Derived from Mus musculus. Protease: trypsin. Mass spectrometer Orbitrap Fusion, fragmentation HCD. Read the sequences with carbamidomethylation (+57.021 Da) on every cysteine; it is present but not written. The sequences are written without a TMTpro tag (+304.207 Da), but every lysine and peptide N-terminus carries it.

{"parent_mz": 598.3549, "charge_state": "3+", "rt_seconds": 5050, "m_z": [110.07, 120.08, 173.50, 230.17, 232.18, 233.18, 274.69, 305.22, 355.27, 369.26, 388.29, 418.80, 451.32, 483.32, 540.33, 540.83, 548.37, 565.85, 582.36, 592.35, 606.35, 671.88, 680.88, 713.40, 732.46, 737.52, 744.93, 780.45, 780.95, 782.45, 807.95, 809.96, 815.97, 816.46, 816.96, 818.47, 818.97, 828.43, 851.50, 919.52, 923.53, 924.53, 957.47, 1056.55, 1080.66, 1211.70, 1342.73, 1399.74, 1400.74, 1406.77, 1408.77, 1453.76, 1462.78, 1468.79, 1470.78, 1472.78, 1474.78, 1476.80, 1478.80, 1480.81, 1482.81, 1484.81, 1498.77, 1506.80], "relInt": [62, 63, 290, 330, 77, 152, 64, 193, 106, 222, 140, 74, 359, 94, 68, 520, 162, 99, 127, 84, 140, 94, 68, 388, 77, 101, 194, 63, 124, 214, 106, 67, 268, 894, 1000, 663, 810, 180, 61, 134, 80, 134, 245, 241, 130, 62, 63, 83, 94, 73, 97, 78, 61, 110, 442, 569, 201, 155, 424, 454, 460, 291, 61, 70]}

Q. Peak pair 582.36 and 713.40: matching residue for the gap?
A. The separation is 131.04, consistent with methionine (M) at residue mass 131.04.

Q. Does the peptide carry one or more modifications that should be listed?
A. No.

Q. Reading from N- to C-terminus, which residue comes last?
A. It is lysine (K).

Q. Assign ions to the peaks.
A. [(451.32, "y1"), (582.36, "y2"), (713.40, "y3"), (828.43, "y4"), (957.47, "y5"), (1056.55, "y6"), (737.52, "b1"), (369.26, "b1²⁺"), (418.80, "b2²⁺"), (483.32, "b3²⁺"), (1080.66, "b4"), (540.83, "b4²⁺"), (1211.70, "b5"), (606.35, "b5²⁺"), (1342.73, "b6"), (671.88, "b6²⁺"), (592.35, "p-H2O³⁺"), (305.22, "cleaved tag")]

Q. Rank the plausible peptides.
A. KVEDMMK
Probability correct: 0.99
Runners-up: none

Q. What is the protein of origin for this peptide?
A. Elongation factor 2 (Eef2, P58252), residues 252 to 258.

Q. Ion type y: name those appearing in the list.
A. y1, y2, y3, y4, y5 and y6.